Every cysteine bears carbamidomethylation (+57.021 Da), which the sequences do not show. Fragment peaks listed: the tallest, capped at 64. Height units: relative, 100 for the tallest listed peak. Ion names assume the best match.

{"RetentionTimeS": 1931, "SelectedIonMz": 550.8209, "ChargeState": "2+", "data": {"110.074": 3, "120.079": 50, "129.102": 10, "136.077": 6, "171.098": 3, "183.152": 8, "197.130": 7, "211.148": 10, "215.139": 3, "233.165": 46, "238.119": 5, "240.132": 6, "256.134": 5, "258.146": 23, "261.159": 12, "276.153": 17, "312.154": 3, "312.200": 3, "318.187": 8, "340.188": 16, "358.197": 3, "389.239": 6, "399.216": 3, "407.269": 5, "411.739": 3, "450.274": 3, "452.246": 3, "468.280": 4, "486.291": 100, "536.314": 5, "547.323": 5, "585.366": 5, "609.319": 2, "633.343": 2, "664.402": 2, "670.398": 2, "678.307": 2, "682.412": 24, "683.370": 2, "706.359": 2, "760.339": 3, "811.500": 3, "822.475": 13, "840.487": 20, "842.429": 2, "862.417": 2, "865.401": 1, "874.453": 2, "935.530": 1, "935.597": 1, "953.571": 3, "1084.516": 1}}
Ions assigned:
- y2 +EK, 276.15
- y3 +I, 389.24
- y4 +P, 486.29
- y5 +V, 585.37
- y6 +P, 682.41
- y8 +GT, 840.49
- y9 +L, 953.57
- b2 +FL, 261.16
- b3 +G, 318.19
- y1-H2O, 129.10
- y2-H2O, 258.15
- y4-H2O, 468.28
- y6-H2O, 664.40
- y8-H2O, 822.48
- y8-H2O(2+), 411.74
- a2, 233.17
- internal PV, 197.13
- internal PIE, 340.19
- imm F, 120.08
Proposed sequence: FLGTPVPIEK
Probability: 0.99
Chemical formula: C53H85N11O14
Error: -0.5 ppm
Matched intensity: 77%
Backbone bonds with an ion: 8 of 9
Taxon: Oryctolagus cuniculus
Precursor neutral mass: 1099.627 Da

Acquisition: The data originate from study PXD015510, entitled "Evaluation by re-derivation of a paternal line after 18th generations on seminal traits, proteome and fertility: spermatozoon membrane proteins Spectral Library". Sampled organism(s): Oryctolagus cuniculus cuniculus. Sample details: strain: paternal line R; material: spermatozoa. Peptides were produced with trypsin as the protease. The mass spectrometer used for acquisition was TripleTOF 5600.